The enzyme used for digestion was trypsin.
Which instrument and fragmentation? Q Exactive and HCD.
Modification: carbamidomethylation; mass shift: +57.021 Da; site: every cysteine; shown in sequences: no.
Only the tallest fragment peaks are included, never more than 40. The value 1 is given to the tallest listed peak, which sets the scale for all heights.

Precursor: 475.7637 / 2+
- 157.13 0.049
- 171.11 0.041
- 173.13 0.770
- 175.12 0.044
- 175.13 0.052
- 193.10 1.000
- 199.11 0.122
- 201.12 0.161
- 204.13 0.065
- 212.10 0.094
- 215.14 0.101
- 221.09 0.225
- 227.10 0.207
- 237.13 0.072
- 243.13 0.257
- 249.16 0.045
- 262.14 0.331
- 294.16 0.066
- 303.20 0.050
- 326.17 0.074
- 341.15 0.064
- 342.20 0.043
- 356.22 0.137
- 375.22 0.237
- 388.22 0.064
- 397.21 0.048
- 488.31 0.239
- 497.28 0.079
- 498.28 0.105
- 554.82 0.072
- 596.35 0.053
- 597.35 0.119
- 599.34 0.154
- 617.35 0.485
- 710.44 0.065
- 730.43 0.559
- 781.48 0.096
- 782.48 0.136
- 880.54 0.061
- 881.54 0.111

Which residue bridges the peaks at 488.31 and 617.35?
The two peaks differ by 129.04; this matches glutamate (E), residue mass 129.04.

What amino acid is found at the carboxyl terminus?
K, that is, lysine.

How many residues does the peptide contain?
The peptide is 8 residues long.

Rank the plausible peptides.
GYIEIIDK (0.99)

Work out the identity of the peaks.
* 262.14 = y2
* 375.22 = y3
* 488.31 = y4
* 617.35 = y5
* 730.43 = y6
* 221.09 = b2
* 599.34 = y5-H2O
* 193.10 = a2
* 215.14 = internal IE-CO
* 243.13 = internal IE
* 342.20 = internal IID
* 356.22 = internal IEI

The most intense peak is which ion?
At m/z 193.10: a2, corresponding to the first 2 residues (GY), charge 1+, minus CO.

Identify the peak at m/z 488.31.
Peak at m/z 488.31, assigned y4: the last 4 residues (IIDK), charge 1+.

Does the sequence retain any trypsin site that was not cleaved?
The peptide contains none.